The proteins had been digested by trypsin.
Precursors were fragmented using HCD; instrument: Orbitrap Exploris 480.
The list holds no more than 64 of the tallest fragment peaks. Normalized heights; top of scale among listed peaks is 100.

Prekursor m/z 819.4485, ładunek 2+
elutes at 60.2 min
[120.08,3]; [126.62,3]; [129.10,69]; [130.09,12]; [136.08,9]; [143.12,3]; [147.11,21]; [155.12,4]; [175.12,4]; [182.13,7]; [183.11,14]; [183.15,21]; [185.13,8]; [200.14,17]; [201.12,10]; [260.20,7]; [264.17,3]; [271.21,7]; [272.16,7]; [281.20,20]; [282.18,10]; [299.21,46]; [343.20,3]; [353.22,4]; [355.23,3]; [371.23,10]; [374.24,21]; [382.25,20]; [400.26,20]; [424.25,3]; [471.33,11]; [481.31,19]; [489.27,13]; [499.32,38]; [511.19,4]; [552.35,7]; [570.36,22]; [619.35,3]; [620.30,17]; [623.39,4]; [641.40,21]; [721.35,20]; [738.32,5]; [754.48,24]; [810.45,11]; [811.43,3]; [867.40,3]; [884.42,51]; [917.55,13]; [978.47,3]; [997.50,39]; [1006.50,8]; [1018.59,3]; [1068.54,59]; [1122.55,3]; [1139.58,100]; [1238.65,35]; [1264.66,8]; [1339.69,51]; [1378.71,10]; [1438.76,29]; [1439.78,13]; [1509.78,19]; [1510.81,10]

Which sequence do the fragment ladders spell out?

For the precursor at m/z 819.4485 in charge state 2+, the neutral mass is 1636.882 Da.

Starting from water plus a proton (19.018), the y series reads from the C-terminus:
y1 147.11: +128.09 = K
y2 260.20: +113.09 = L/I
y3 374.24: +114.04 = N
y4 489.27: +115.03 = D
y5 620.30: +131.03 = M
y6 721.35: +101.05 = T
y7 884.42: +163.07 = Y
y8 997.50: +113.08 = L/I
y9 1068.54: +71.04 = A
y10 1139.58: +71.04 = A
y11 1238.65: +99.07 = V
y12 1339.69: +101.04 = T
y13 1438.76: +99.07 = V
Gap between the last y ion and the whole peptide (MH+): 199.13 = a gap (could be A + K, in either order)

Starting from a proton (1.007), the b series reads from the N-terminus:
b2 200.14: +199.13 = a gap (could be A + K, in either order)
b3 299.21: +99.07 = V
b4 400.26: +101.05 = T
b5 499.32: +99.06 = V
b6 570.36: +71.04 = A
b7 641.40: +71.04 = A
b8 754.48: +113.08 = L/I
b9 917.55: +163.07 = Y
b10 1018.59: +101.04 = T
b12 1264.66: +246.07 = a gap (could be D + M, in either order)
b13 1378.71: +114.05 = N
The whole peptide (MH+ - H2O) lies 241.17 above the last b ion, matching a gap (could be K + L/I, in either order)

Partial sequence: <199.13>VTVAALYTMDNLK. Mass does not tell L from I, so L stands for either.

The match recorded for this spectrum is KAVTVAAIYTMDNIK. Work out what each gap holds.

199.13 Da is KA, whose residues add up to 199.132.
Total: 1636.886 Da calculated, 1636.882 Da from the precursor.

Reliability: 0.99
Peaks accounted for: {"147.11": "y1", "260.20": "y2", "374.24": "y3", "489.27": "y4", "620.30": "y5", "721.35": "y6", "884.42": "y7", "997.50": "y8", "1068.54": "y9", "1139.58": "y10", "1238.65": "y11", "1339.69": "y12", "1438.76": "y13", "200.14": "b2", "299.21": "b3", "400.26": "b4", "499.32": "b5", "570.36": "b6", "641.40": "b7", "754.48": "b8", "917.55": "b9", "1018.59": "b10", "1264.66": "b12", "1378.71": "b13", "129.10": "y1-H2O", "130.09": "y1-NH3", "867.40": "y7-NH3", "1122.55": "y10-NH3", "182.13": "b2-H2O", "183.11": "b2-NH3", "281.20": "b3-H2O", "282.18": "b3-NH3", "382.25": "b4-H2O", "481.31": "b5-H2O", "552.35": "b6-H2O", "623.39": "b7-H2O", "271.21": "a3", "471.33": "a5", "810.45": "parent-H2O²⁺", "185.13": "internal AI", "201.12": "internal VT", "272.16": "internal AVT", "343.20": "internal TVAA", "355.23": "internal VAAI", "371.23": "internal AVTV", "511.19": "internal YTMD", "136.08": "imm(Y)"}